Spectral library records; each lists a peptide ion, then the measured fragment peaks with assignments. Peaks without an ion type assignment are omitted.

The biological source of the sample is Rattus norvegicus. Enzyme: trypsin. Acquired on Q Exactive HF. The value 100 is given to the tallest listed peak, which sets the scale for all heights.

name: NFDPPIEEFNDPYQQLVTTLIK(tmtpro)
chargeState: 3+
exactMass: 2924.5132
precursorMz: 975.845
Mz: [120.081,136.075,214.155,233.128,234.123,242.150,245.092,257.124,261.123,262.118,305.214,308.197,359.135,360.119,377.145,389.182,437.239,451.319,474.198,504.208,517.240,564.403,566.281,571.250,630.325,677.488,684.335,713.351,729.391,778.535,813.376,879.582,924.409,925.398,942.419,978.651,1089.489,1091.736,1185.513,1300.542,1318.558,1578.673,1834.790]
rel: [4,4,3,5,7,3,7,8,3,17,3,11,3,4,13,15,10,67,5,3,13,100,10,3,6,25,10,5,3,21,13,39,5,5,65,15,8,4,3,4,12,5,4]
ion: ["imm F","imm Y","QL-CO internal","PY-CO internal","a2","QL internal","b2-NH3","QQ internal","PY internal","b2","tag ion","PPI internal","b3-H2O","b3-NH3","b3","PYQ internal","PPIE internal","y1","b4","DPYQ internal","PYQQ internal","y2","PPIEE internal","b5","PYQQL internal","y3","b6","PPIEEF internal","PYQQLV internal","y4","b7","y5","b8-H2O","b8-NH3","b8","y6","b9","y7","b10-H2O","b11-H2O","b11","b13","b15"]
Probability correct: 99%